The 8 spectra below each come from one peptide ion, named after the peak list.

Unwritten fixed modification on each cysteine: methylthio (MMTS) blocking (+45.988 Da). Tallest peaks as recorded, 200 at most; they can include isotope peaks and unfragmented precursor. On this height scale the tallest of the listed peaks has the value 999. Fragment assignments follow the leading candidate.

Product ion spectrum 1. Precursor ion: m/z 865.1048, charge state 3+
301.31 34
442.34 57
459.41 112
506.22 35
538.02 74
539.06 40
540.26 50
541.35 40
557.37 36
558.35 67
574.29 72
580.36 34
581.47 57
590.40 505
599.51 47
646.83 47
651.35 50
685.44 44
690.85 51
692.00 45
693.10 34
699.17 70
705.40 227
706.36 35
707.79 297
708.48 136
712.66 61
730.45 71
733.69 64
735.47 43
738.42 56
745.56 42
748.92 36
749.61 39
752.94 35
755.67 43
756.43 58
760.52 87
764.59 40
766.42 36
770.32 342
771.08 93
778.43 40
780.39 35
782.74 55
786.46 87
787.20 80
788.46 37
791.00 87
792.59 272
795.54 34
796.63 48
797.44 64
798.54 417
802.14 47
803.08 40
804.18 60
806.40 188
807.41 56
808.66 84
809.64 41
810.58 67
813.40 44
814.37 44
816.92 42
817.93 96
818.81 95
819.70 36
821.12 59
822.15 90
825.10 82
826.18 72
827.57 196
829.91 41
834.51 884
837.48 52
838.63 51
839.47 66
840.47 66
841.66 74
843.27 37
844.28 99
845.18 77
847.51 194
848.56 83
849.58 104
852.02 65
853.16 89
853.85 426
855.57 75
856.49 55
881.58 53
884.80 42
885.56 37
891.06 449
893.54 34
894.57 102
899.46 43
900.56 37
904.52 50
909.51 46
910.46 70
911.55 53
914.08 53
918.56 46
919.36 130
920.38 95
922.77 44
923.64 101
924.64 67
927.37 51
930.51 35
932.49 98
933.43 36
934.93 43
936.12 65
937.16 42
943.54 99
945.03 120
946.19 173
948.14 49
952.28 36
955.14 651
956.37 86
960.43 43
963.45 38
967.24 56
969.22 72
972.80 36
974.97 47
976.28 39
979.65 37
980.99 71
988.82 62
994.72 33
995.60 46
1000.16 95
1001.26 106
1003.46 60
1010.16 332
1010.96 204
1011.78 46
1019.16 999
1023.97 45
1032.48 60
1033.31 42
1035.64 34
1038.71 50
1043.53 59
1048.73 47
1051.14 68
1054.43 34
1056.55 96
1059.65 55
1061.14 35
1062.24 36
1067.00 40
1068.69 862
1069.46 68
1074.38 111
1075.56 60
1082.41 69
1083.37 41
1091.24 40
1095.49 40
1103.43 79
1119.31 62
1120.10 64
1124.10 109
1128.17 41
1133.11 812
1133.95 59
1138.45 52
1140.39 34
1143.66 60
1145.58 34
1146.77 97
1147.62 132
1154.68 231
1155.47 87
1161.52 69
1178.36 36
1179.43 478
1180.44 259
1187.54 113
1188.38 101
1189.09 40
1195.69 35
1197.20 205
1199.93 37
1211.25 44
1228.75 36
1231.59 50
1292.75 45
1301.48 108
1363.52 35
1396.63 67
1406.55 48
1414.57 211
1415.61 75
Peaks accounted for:
mz,ion
459.41,y5
574.29,y6
705.40,y7
806.40,y8
919.36,y9
1082.41,y10
1179.43,y11
590.40,y11++
760.52,y14++
817.93,y15++
932.49,y17++
730.45,b7
1074.38,b10
1187.54,b11
1301.48,b12
1414.57,b13
707.79,b13++
894.57,b16++
945.03,b17++
1010.16,b18++
1056.55,b10-H2O
706.36,y7 isotope
807.41,y8 isotope
920.38,y9 isotope
1075.56,b10 isotope
1083.37,y10 isotope
1180.44,y11 isotope
1188.38,b11 isotope
1415.61,b13 isotope
Proposed peptide: IELSSSLQTDINLPYLTMDASGPK 99%
Mods: none | Chemical formula: C113H185N27O40S | Intensity explained: 21% | Observed mass: 2592.293 Da | Stretches of unproven order: I1-L7, Q8-T9, A20-K24

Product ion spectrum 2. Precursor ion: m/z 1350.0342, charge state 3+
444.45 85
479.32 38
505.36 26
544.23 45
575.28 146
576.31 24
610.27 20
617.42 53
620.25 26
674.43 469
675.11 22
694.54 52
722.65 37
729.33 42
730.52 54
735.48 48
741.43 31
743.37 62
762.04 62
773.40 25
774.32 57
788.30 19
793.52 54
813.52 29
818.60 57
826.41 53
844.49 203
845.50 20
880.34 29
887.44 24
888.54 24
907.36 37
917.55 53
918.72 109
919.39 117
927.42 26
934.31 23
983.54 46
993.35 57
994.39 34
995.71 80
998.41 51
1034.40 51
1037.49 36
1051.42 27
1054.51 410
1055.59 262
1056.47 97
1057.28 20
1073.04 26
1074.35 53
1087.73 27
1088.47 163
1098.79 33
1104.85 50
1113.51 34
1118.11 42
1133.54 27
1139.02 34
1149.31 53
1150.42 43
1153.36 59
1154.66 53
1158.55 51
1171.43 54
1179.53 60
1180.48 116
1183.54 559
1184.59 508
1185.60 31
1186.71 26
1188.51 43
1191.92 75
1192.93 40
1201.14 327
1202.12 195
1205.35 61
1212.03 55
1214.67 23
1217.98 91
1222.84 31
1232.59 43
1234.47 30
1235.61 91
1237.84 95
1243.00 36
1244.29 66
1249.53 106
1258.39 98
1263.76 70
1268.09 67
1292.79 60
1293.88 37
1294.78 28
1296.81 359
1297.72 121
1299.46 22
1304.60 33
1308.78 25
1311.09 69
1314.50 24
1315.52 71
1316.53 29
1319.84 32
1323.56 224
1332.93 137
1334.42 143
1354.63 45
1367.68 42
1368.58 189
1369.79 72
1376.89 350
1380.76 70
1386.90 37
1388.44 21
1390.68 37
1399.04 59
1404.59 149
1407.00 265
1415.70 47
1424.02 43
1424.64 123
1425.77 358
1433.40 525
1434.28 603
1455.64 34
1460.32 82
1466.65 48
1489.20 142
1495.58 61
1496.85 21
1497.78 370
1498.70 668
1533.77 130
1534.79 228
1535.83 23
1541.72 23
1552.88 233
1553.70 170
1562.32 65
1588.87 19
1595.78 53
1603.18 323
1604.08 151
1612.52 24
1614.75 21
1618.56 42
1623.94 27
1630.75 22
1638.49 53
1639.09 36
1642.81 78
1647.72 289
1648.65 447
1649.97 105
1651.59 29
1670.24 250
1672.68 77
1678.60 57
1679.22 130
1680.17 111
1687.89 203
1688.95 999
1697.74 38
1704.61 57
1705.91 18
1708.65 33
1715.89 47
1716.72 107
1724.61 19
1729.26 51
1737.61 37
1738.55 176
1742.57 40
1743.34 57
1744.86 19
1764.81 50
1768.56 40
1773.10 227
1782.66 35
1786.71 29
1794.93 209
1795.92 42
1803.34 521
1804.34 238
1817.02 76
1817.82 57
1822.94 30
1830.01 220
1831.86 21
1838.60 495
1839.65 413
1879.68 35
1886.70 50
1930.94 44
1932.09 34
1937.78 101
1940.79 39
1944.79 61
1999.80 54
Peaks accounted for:
mz,ion
444.45,y4
575.28,y5
674.43,y6
773.40,y7
844.49,y8
1054.51,y10
1183.54,y11
1296.81,y12
1552.88,y15
1715.89,y16
1830.01,y18
1201.14,y25++
1258.39,y26++
1716.72,y34++
617.42,b6
813.52,b8
1404.59,b13
1533.77,b14
1647.72,b15
1744.86,b16
1930.94,b18
1376.89,b28++
1433.40,b29++
1497.78,b30++
1603.18,b32++
1687.89,b34++
1803.34,b36++
1838.60,b37++
1937.78,b39++
1534.79,y15-H2O
1424.64,b29-NH3++ or b29-H2O++
1489.20,b30-NH3++ or b30-H2O++
1679.22,b34-H2O++ or b34-NH3++
1773.10,y35++ or y17
576.31,y5 isotope
845.50,y8 isotope
1055.59,y10 isotope
1184.59,y11 isotope
1297.72,y12 isotope
1553.70,y15 isotope
1932.09,b18 isotope
Proposed peptide: TAAFLLPVIHDLLENPADSSGGGGYGQAIEPLAVVMAPTR 90%
Mods: none | Chemical formula: C181H287N47O56S | Intensity explained: 42% | Observed mass: 4047.081 Da | Stretches of unproven order: T1-L6, P7-V8, I9-L13, A17-D18, S19-G22, G26-A28, P31-L32, P38-T39

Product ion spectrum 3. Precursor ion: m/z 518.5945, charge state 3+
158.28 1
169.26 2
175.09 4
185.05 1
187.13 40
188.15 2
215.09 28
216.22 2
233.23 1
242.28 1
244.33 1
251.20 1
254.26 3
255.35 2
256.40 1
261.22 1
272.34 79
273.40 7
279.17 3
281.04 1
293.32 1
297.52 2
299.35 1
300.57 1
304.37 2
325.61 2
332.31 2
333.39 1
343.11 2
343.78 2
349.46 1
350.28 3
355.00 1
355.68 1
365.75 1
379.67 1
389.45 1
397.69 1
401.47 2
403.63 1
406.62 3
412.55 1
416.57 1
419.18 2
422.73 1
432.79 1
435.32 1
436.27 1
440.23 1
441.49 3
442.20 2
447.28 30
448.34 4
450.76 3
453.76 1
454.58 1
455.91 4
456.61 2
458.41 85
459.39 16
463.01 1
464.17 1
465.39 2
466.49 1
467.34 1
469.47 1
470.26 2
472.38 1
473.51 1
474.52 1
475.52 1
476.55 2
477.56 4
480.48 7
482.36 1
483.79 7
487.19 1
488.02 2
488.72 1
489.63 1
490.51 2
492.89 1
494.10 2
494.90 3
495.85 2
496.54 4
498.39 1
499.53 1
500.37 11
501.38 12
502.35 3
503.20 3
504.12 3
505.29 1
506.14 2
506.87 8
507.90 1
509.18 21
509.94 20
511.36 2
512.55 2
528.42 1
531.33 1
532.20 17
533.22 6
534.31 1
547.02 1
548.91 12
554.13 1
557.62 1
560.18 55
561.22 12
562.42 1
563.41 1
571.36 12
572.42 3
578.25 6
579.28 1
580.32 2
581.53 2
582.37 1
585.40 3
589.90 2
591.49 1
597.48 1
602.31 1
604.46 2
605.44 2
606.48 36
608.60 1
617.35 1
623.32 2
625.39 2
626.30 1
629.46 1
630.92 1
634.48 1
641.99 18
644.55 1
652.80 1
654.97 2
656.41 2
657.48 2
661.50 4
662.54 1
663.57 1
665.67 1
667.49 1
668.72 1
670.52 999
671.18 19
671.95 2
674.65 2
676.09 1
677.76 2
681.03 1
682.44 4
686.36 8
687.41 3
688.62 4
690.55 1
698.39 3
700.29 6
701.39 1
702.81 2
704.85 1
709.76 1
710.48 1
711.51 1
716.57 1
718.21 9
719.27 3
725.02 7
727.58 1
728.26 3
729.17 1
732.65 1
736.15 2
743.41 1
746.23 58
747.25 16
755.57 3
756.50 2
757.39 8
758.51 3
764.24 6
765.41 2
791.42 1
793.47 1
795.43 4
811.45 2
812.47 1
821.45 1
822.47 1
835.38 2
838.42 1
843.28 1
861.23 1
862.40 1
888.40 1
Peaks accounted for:
mz,ion
606.48,y10++
670.52,y12++
215.09,b2
272.34,b3
458.41,b5
187.13,a2
459.39,b5 isotope
Proposed peptide: DVGADWVILGHSER 90%
Mods: none | Chemical formula: C68H104N20O22 | Intensity explained: 66% | Observed mass: 1552.762 Da | Stretches of unproven order: D1-V2, W6-R14

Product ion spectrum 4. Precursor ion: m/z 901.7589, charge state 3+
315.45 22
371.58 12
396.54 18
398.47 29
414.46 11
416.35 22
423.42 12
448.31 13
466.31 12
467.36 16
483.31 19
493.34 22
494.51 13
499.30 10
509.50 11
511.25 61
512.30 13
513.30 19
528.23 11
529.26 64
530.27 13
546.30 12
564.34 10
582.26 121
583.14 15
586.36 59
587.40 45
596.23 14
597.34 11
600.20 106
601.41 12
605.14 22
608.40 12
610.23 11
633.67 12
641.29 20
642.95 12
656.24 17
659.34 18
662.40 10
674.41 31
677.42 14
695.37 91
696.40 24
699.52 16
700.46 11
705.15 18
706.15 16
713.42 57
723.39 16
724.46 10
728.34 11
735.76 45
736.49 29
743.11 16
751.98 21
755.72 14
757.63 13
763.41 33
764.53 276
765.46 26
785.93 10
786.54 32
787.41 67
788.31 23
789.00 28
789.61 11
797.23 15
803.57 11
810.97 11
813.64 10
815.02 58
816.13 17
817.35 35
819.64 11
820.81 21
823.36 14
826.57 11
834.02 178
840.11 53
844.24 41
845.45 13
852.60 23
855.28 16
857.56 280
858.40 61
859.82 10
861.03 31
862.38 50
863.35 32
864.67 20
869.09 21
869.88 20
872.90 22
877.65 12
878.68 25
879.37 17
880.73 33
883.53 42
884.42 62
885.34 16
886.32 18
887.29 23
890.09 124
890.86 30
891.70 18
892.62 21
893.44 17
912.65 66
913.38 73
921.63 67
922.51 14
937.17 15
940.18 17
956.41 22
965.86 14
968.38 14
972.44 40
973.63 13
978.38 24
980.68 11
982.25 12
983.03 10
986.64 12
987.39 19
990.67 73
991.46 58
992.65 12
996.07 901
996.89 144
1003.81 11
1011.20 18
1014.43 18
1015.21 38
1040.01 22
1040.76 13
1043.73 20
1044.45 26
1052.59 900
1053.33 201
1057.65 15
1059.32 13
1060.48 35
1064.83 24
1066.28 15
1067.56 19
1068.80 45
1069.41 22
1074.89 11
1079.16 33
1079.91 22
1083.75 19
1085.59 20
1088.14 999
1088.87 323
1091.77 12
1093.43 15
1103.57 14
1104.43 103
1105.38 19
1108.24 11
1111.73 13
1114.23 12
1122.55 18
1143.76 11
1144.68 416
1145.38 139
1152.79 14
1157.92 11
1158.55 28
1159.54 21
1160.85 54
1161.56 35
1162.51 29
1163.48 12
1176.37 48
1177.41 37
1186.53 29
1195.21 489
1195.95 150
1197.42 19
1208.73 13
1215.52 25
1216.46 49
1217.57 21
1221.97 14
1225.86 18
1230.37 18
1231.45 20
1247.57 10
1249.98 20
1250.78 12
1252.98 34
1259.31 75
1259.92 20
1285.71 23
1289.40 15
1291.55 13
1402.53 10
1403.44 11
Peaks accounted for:
mz,ion
764.53,y13++
857.56,y14++
996.07,y16++
1052.59,y17++
1195.21,y20++
600.20,b7
713.42,b8
862.38,b9
1176.37,b11
582.26,b7-H2O
695.37,b8-H2O
1088.14,y18++ or b20++
1144.68,y19++ or b21++
583.14,b7-H2O isotope
696.40,b8-H2O isotope
863.35,b9 isotope
1177.41,b11 isotope
Proposed peptide: DAGATLAICQWGFDDEANHLLLQR 99%
Mods: only the fixed ones | Chemical formula: C117H179N33O37S2 | Intensity explained: 48% | Observed mass: 2702.255 Da | Stretches of unproven order: D1-A4, T5-A7, G12-R24

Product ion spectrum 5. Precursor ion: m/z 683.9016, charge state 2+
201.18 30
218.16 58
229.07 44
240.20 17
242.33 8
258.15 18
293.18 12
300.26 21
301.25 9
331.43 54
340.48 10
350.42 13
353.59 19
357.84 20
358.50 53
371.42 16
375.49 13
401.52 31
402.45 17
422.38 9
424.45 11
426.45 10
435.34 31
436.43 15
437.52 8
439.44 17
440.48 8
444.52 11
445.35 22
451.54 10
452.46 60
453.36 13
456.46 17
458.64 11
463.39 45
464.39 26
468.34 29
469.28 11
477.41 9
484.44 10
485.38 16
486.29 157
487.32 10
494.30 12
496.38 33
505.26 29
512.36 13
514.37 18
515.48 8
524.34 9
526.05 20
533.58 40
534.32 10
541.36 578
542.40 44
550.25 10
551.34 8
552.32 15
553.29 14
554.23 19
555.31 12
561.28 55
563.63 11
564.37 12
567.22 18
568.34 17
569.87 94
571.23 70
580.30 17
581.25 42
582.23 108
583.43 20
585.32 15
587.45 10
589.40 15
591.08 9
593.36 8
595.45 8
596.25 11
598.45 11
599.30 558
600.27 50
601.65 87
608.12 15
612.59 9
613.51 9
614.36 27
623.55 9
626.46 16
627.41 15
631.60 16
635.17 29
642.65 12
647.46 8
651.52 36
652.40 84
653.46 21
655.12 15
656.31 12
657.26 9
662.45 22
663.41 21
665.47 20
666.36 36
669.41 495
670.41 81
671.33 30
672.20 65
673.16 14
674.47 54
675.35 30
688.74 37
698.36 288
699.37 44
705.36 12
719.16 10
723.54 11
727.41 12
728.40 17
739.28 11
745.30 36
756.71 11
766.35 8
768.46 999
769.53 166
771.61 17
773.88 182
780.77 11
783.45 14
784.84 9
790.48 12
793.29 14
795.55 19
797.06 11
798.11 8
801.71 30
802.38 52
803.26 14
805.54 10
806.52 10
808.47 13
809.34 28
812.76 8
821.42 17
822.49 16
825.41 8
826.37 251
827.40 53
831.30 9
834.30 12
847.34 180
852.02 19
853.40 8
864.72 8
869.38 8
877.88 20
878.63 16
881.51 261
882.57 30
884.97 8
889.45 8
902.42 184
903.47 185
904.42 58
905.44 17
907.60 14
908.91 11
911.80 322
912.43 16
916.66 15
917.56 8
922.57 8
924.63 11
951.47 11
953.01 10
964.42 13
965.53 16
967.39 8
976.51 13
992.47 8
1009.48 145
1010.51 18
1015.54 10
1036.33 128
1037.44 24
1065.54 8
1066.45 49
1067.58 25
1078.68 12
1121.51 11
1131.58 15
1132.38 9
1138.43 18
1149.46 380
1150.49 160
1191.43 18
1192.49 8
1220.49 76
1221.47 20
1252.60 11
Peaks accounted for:
mz,ion
218.16,y2
541.36,y5
669.41,y6
768.46,y7
881.51,y8
1009.48,y9
505.26,y9++
569.87,y10++
229.07,b2
486.29,b4
599.30,b5
698.36,b6
826.37,b7
1149.46,b10
1220.49,b11
652.40,y6-NH3
581.25,b5-H2O
582.23,b5-NH3
809.34,b7-NH3
571.23,a5
487.32,b4 isotope
542.40,y5 isotope
600.27,b5 isotope
653.46,y6-NH3 isotope
670.41,y6 isotope
699.37,b6 isotope
769.53,y7 isotope
827.40,b7 isotope
882.57,y8 isotope
1010.51,y9 isotope
1150.49,b10 isotope
1221.47,b11 isotope
Proposed peptide: DLEQIVQPIIAK 99%
Mods: none | Chemical formula: C62H107N15O19 | Intensity explained: 57% | Observed mass: 1365.789 Da | Stretches of unproven order: D1-L2, P8-I10

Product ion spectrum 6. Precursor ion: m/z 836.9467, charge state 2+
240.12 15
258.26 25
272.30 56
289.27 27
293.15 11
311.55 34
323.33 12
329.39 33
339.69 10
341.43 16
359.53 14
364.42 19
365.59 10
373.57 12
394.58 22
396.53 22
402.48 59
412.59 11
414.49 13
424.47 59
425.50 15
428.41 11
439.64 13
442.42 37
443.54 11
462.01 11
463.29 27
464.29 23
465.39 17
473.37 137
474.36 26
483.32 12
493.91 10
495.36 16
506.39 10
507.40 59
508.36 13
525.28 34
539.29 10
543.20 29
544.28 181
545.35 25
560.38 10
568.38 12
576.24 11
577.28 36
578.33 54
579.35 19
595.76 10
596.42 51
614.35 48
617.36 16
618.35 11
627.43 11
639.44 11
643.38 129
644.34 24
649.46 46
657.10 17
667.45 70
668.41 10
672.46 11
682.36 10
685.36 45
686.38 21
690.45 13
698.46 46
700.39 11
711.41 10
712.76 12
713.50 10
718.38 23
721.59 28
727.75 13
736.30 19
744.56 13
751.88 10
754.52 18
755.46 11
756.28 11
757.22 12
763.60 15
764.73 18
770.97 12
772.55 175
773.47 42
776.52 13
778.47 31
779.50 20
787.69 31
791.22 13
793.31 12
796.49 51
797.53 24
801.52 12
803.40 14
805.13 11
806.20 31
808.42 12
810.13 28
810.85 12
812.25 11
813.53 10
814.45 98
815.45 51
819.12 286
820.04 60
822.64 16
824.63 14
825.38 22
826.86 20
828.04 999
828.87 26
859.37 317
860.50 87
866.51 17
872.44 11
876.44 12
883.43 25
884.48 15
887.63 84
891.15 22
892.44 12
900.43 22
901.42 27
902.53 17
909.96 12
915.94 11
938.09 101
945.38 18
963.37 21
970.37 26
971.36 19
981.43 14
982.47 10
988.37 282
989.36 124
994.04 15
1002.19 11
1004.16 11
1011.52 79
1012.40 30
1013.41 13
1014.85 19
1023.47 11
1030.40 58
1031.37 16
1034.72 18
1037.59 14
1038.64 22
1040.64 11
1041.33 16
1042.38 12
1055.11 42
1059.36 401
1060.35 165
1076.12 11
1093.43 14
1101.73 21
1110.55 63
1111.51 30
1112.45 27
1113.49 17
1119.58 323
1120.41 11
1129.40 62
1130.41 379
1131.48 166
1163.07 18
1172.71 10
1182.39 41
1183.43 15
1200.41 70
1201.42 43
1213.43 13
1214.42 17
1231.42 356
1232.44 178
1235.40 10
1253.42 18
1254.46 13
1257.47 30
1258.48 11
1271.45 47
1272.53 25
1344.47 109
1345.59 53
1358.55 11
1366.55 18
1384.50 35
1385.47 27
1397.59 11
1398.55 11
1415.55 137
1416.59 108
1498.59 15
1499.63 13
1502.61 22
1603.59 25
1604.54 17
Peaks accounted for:
mz,ion
473.37,y4
544.28,y5
643.38,y6
859.37,y8
988.37,y9
1059.36,y10
1130.41,y11
1231.42,y12
1344.47,y13
1415.55,y14
543.20,b5
614.35,b6
685.36,b7
814.45,b8
901.42,b9
1030.40,b10
1129.40,b11
1200.41,b12
1271.45,b13
1384.50,b14
970.37,y9-H2O
525.28,b5-H2O
883.43,b9-H2O
1182.39,b12-H2O
772.55,y15++ or y7
828.04,prec-H2O++
474.36,y4 isotope
545.35,y5 isotope
644.34,y6 isotope
686.38,b7 isotope
815.45,b8 isotope
860.50,y8 isotope
884.48,b9-H2O isotope
902.53,b9 isotope
971.36,y9-H2O isotope
989.36,y9 isotope
1031.37,b10 isotope
1060.35,y10 isotope
1131.48,y11 isotope
1201.42,b12 isotope
1232.44,y12 isotope
1272.53,b13 isotope
1345.59,y13 isotope
1385.47,b14 isotope
1416.59,y14 isotope
Proposed peptide: EKALTAAESEVAALNR 99%
Mods: none | Chemical formula: C70H121N21O26 | Intensity explained: 59% | Observed mass: 1671.879 Da | Stretches of unproven order: E1-K2, N15-R16

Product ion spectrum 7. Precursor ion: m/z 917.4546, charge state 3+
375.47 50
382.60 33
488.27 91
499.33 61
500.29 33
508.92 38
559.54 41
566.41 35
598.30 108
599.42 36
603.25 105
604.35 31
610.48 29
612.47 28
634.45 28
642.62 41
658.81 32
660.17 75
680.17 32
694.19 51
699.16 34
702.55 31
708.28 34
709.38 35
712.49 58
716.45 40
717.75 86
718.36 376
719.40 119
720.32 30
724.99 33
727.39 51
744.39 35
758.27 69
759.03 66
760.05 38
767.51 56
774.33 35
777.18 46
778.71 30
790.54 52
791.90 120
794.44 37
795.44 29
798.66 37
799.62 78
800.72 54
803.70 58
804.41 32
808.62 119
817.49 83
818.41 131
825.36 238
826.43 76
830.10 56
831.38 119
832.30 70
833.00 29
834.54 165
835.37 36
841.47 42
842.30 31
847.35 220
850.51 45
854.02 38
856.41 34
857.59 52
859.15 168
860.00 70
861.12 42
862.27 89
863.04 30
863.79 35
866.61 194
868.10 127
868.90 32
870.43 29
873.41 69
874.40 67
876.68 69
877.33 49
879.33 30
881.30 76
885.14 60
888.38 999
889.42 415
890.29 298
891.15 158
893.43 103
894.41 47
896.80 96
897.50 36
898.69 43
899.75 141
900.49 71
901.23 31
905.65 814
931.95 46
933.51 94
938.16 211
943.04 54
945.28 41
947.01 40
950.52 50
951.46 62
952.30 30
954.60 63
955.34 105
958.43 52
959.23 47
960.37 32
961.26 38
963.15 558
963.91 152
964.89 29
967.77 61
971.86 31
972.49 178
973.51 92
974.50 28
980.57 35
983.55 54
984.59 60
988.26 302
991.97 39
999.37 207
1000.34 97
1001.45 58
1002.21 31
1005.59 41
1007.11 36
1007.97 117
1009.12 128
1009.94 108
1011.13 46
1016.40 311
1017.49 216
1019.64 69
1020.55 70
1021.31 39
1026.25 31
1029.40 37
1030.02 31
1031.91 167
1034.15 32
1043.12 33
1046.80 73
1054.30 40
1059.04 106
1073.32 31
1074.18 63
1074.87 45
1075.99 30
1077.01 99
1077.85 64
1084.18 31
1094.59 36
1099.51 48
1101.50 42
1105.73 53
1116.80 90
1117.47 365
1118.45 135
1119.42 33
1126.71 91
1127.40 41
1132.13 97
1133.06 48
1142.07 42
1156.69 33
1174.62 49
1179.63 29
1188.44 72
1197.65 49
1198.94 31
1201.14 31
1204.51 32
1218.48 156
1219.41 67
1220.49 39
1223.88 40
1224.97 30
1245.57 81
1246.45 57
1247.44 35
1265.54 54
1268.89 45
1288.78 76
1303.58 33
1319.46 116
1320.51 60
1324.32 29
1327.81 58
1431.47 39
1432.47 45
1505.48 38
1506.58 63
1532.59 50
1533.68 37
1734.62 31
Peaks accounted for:
mz,ion
488.27,y4
603.25,y5
718.36,y6
831.38,y7
888.38,y8
1016.40,y9
1117.47,y10
1218.48,y11
1319.46,y12
963.15,y18++
1077.01,y20++
1126.71,y21++
598.30,b6
825.36,b8
972.49,b9
1245.57,b12
817.49,b16++
868.10,b17++
1132.13,b22++
999.37,y9-NH3
1007.97,b20-H2O++
599.42,b6 isotope
604.35,y5 isotope
719.40,y6 isotope
826.43,b8 isotope
832.30,y7 isotope
889.42,y8 isotope
973.51,b9 isotope
1000.34,y9-NH3 isotope
1017.49,y9 isotope
1118.45,y10 isotope
1219.41,y11 isotope
1246.45,b12 isotope
1320.51,y12 isotope
Proposed peptide: VDKGVVNLFGSEGETTTQGLDDLAER 99%
Mods: none | Chemical formula: C116H188N32O45 | Intensity explained: 37% | Observed mass: 2749.342 Da | Stretches of unproven order: V1-V5, N7-L8, G10-E12, G13-E14, L23-R26

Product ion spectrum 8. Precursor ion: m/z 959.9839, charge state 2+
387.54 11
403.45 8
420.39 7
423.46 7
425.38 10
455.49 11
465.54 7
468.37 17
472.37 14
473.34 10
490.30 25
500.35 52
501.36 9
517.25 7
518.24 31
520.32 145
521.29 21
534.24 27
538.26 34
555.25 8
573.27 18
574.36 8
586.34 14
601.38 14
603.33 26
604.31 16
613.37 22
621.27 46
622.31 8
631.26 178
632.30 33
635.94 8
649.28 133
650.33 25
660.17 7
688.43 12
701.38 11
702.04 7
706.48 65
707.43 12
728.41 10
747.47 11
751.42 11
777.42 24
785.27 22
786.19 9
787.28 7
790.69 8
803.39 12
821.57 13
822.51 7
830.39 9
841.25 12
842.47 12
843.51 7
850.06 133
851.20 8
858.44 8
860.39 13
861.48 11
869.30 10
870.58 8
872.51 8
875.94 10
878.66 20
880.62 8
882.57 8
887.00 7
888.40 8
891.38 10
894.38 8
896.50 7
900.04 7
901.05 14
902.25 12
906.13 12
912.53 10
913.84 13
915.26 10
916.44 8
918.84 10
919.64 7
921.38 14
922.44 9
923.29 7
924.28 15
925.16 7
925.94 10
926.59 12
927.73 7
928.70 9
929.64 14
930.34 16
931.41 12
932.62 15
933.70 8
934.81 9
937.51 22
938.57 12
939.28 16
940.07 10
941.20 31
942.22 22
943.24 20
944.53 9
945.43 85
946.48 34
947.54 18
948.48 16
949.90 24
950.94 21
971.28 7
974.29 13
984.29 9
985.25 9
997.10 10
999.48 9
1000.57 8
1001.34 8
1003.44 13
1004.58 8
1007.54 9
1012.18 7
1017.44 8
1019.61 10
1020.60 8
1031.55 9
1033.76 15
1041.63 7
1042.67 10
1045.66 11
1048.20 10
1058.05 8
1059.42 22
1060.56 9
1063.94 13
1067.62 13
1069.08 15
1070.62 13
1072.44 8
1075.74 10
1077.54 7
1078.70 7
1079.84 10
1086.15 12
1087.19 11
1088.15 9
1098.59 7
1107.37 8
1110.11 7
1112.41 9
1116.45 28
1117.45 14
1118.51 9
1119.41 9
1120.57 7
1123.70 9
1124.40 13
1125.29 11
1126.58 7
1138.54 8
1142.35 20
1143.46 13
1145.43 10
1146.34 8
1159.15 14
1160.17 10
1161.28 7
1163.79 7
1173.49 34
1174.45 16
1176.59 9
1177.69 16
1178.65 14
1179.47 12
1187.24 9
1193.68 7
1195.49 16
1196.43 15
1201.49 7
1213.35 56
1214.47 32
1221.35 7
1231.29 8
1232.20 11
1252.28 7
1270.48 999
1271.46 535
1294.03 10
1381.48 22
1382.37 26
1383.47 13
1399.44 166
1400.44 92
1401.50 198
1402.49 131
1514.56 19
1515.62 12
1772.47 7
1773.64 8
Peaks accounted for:
mz,ion
520.32,y4
706.48,y5
777.42,y6
945.43,y8
1059.42,y9
1116.45,y10
1173.49,y11
1270.48,y12
1401.50,y13
850.06,y16++
518.24,b5
649.28,b6
1142.35,b12
1213.35,b13
1399.44,b14
631.26,b6-H2O
785.27,b8-H2O
1381.48,b14-H2O
1382.37,b14-NH3
490.30,a5
621.27,a6
521.29,y4 isotope
632.30,b6-H2O isotope
650.33,b6 isotope
707.43,y5 isotope
786.19,b8-H2O isotope
946.48,y8 isotope
1060.56,y9 isotope
1117.45,y10 isotope
1143.46,b12 isotope
1174.45,y11 isotope
1214.47,b13 isotope
1271.46,y12 isotope
1383.47,b14-NH3 isotope
1400.44,b14 isotope
1402.49,y13 isotope
Proposed peptide: YGPSLMPGGNPAAWPYIK 99%
Mods: none | Chemical formula: C91H131N21O23S | Intensity explained: 65% | Observed mass: 1917.953 Da | Stretches of unproven order: Y1-G2, P3-L5, P11-A12, P15-K18

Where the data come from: The sample analysed here came from Bemisia tabaci. Adults ground in liquid nitrogen, TCA-acetone precipitation, urea solubilisation, DTT reduction, MMTS blocking, trypsin digestion, SPE desalting; nanoLC C18 on LTQ Orbitrap Velos, top-10 DDA, triplicate injections with blanks. Experimental condition: material: whole adult insects; medium: cotton seedlings. Cleavage enzyme: trypsin. Spectra were acquired on LTQ Orbitrap Velos. The fragment scans are low resolution (about ±0.5 m/z).